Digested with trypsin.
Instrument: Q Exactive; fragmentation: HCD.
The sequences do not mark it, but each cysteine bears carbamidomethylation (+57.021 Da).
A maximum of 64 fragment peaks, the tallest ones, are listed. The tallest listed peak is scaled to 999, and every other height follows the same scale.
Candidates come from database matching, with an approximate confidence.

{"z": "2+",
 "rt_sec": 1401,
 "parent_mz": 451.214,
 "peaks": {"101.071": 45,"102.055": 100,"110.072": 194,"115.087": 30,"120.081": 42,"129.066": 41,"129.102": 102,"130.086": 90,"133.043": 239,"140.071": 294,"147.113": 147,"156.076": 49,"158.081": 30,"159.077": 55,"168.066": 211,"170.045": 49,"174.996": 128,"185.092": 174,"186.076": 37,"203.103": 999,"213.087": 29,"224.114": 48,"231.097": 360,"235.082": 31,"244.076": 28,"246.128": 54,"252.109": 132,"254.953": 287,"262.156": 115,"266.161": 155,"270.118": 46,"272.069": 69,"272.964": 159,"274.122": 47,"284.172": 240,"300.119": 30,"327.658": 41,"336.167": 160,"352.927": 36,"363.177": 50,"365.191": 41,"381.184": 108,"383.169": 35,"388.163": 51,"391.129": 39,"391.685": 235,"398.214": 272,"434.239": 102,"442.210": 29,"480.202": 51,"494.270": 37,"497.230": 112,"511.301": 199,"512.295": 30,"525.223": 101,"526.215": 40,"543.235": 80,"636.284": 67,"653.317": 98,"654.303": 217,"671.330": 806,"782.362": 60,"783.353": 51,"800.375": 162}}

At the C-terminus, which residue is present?
Lysine, i.e. K.

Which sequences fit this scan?
TECLNHK (99%)

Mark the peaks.
102.06: E immonium | 110.07: H immonium | 129.10: y_1-H2O | 130.09: y_1-NH3 | 133.04: C(cam) immonium | 147.11: y_1 | 203.10: a_2 | 213.09: b_2-H2O | 224.11: NH-CO internal | 231.10: b_2 | 246.13: CL-CO internal | 252.11: NH internal | 266.16: y_2-H2O | 274.12: CL internal | 284.17: y_2 | 327.66: y_5-NH3^2 | 336.17: y_5^2 | 365.19: LNH internal | 381.18: y_3-NH3 | 388.16: CLN internal | 391.13: b_3 | 391.69: y_6-H2O^2 | 398.21: y_3 | 442.21: prec-H2O^2 | 494.27: y_4-NH3 | 511.30: y_4 | 525.22: CLNH internal | 654.30: y_5-NH3 | 671.33: y_5 | 782.36: y_6-H2O | 783.35: y_6-NH3 | 800.38: y_6

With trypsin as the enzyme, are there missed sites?
None were missed.

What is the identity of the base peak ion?
That peak, m/z 203.103, is a_2: the first 2 residues (TE), charge 1+, minus CO.